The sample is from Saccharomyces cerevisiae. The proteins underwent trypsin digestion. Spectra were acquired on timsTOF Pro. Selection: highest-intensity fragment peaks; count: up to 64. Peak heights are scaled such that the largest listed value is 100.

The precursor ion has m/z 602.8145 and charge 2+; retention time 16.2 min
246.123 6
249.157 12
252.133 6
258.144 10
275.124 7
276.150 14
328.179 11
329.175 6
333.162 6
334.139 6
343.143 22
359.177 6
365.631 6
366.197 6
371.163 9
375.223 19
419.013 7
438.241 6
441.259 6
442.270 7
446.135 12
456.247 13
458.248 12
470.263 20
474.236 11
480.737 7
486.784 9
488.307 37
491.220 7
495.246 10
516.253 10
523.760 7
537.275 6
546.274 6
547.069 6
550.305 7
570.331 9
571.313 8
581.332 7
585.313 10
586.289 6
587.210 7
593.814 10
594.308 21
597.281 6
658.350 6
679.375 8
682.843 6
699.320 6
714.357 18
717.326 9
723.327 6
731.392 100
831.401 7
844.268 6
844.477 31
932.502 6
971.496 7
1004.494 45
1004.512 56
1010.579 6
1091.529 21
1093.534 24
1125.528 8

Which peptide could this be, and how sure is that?
ISC[Carbamidomethyl]LQDLVEK [0.99]

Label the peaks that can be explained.
731.392 → y6
1004.512 → y8
488.307 → y4
844.477 → y7
343.143 → b3-H2O
594.308 → precursor-NH3^2+
1091.529 → y9
470.263 → internal LQDL
375.223 → y3
714.357 → y6-NH3
276.150 → y2
456.247 → internal QDLV
474.236 → b4
258.144 → y2-H2O
585.313 → y5-H2O
593.814 → precursor-H2O^2+
717.326 → b6
546.274 → y9^2+
537.275 → y9-H2O^2+
333.162 → a3
366.197 → y6^2+
699.320 → b6-H2O

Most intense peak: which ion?
The identity of the m/z 731.392 peak is y6: the last 6 residues (QDLVEK), charge 1+.

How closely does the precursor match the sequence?
The deviation from the calculated m/z of 602.8157 is -2.1 ppm.